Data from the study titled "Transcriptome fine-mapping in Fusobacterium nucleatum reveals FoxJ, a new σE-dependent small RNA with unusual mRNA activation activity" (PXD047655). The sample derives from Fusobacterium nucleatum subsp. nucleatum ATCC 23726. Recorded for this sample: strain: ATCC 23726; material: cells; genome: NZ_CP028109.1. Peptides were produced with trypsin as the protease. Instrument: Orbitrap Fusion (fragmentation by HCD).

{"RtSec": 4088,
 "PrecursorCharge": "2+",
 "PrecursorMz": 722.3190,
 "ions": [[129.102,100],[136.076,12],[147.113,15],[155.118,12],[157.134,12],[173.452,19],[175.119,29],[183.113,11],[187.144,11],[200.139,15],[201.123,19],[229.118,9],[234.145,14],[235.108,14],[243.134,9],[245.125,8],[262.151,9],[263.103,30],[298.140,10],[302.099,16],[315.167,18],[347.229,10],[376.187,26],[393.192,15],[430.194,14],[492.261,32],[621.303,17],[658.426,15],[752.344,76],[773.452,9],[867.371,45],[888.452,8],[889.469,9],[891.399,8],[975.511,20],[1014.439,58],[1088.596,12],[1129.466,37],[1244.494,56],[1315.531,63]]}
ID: KADDFDMEVMSR (prob. 99%)
Modified residues: none | Error: +4.5 ppm | Bond coverage: 11 of 11 | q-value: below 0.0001 | Source protein: DNA polymerase III PolC-type (polC, D5RFY0) | Location: 1317-1328 | Measured neutral mass: 1442.623 Da | Order not shown by the fragments: none
Assignments:
175.119	y1+
183.113	b2-NH3+
200.139	b2+
201.123	int EV-CO
229.118	int EV
235.108	int DF-CO
245.125	y2-NH3+
262.151	y2+
263.103	int DF
298.140	b3-NH3+
302.099	int ADD
315.167	b3+
393.192	y3+
430.194	b4+
492.261	y4+
621.303	y5+
752.344	y6+
867.371	y7+
1014.439	y8+
1129.466	y9+
1244.494	y10+
1315.531	y11+
Further peaks fit a co-eluting peptide: KVQISDDGTIIVR (2+), giving y6+ 658.426, y7+ 773.452, y9+ 975.511, y10+ 1088.596